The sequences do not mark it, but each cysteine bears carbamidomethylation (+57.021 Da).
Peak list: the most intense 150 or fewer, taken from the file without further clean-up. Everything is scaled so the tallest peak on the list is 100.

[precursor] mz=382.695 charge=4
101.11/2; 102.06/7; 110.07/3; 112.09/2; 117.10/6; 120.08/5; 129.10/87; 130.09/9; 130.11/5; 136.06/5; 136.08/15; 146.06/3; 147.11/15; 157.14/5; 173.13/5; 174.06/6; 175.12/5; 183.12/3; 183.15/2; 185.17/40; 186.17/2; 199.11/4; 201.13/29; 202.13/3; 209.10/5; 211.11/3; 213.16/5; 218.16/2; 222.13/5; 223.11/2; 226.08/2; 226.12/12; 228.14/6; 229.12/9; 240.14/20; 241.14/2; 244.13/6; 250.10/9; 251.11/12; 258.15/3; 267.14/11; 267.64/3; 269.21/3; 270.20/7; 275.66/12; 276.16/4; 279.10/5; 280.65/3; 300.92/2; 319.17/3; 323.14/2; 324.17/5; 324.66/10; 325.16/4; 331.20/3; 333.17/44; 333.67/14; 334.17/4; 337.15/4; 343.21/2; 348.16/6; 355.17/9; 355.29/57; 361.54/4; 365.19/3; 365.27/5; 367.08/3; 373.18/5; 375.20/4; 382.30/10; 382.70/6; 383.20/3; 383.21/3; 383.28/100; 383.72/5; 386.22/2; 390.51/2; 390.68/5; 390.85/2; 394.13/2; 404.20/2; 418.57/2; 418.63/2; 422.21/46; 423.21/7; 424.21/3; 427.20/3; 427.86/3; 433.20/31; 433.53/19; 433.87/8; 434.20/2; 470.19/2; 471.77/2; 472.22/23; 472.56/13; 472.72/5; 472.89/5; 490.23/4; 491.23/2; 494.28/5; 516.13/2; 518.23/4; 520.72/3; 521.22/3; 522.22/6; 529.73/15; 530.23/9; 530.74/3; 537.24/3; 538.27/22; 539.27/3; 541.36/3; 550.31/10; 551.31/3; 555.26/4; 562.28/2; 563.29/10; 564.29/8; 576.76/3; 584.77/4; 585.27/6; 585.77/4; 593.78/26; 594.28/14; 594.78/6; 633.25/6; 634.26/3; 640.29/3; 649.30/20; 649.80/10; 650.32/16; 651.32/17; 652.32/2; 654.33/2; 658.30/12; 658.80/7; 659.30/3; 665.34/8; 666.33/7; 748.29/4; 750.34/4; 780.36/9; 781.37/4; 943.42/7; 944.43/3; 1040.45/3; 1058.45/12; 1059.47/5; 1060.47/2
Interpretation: LVEKDYDDKGW(diox)K, probability 90%
Formula: C68H102N16O24; Theoretical neutral mass: 1526.7253 Da; Share of listed intensity explained: 47%; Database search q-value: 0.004; Protein match: Extracellular electron transfer flavoprotein PplA (pplA, A0AAW9K6Z1); Precursor neutral mass: 1526.751 Da; Order not shown by the fragments: L1-V2
What each peak is: 147.11 -> y1, 365.19 -> y2, 422.21 -> y3, 550.31 -> y4, 275.66 -> y4++, 665.34 -> y5, 333.17 -> y5++, 780.36 -> y6, 390.68 -> y6++, 943.42 -> y7, 472.22 -> y7++, 1058.45 -> y8, 529.73 -> y8++, 593.78 -> y9++, 658.30 -> y10++, 213.16 -> b2, 129.10 -> y1-H2O, 130.09 -> y1-NH3, 348.16 -> y2-NH3, 404.20 -> y3-H2O, 267.14 -> y4-NH3++, 324.17 -> y5-H2O++, 324.66 -> y5-NH3++, 1040.45 -> y8-H2O, 520.72 -> y8-H2O++, 521.22 -> y8-NH3++, 584.77 -> y9-H2O++, 585.27 -> y9-NH3++, 649.30 -> y10-H2O++, 185.17 -> a2, 355.17 -> EKD-H2O internal, 373.18 -> EKD internal, 522.22 -> KDYD internal, 101.11 -> imm(K), 102.06 -> imm(E), 136.08 -> imm(Y), 130.11 -> y1-H2O 13C, 186.17 -> a2 13C, 267.64 -> y4-NH3++ 13C, 276.16 -> y4++ 13C, 333.67 -> y5++ 13C, 334.17 -> y5++ 13C2, 423.21 -> y3 13C, 472.72 -> y7++ 13C, 530.23 -> y8++ 13C, 530.74 -> y8++ 13C2, 551.31 -> y4 13C, 585.77 -> y9-NH3++ 13C, 594.28 -> y9++ 13C, 594.78 -> y9++ 13C2, 658.80 -> y10++ 13C, 659.30 -> y10++ 13C2, 781.37 -> y6 13C, 944.43 -> y7 13C

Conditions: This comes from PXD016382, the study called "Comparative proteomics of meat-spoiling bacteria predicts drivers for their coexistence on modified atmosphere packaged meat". Recorded for this sample: material: bacterial cells; medium: meat simulation medium; time: exponential growth phase. Protein digestion was performed with trypsin. Fragmentation by HCD; spectra measured on Q Exactive HF-X.